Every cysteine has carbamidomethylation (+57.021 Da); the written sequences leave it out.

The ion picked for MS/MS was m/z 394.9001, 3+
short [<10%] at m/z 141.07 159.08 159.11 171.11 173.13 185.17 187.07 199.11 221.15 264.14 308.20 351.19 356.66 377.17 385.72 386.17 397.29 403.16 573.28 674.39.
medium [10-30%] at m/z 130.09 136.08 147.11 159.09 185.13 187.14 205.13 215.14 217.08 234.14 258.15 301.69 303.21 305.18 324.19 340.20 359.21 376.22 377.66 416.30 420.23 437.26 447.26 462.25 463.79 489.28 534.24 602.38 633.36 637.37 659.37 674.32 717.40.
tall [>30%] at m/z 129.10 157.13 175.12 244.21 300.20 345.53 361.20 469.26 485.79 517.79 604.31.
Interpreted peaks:
129.10: y1-H2O
447.26: y5
147.11: y1
130.09: y1-NH3
340.20: b3
234.14: y2
633.36: y7
420.23: b4-NH3
305.18: y3
376.22: y4
637.37: b6
Top hit: NKPPISVAAASK
Reliability: probable
PTMs: none
Monoisotopic mass: 1181.6768 Da
Error: +1.4 ppm
Bonds covered: 8 of 11
Species: Entamoeba histolytica
Residues whose order the peaks leave open: N1-P3, P4-I5

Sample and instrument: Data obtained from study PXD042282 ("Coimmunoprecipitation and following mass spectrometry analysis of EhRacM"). organism=Entamoeba histolytica HM-1:IMSS. The sample: strain: HM-1:IMSS; material: trophozoites; genotype: empty vector (pEhEx-HA mock); treatment: DSP crosslinking; medium: BIS medium; extract: anti-HA co-immunoprecipitation eluate. Peptides were produced with trypsin as the protease. Acquired on Orbitrap Fusion Lumos.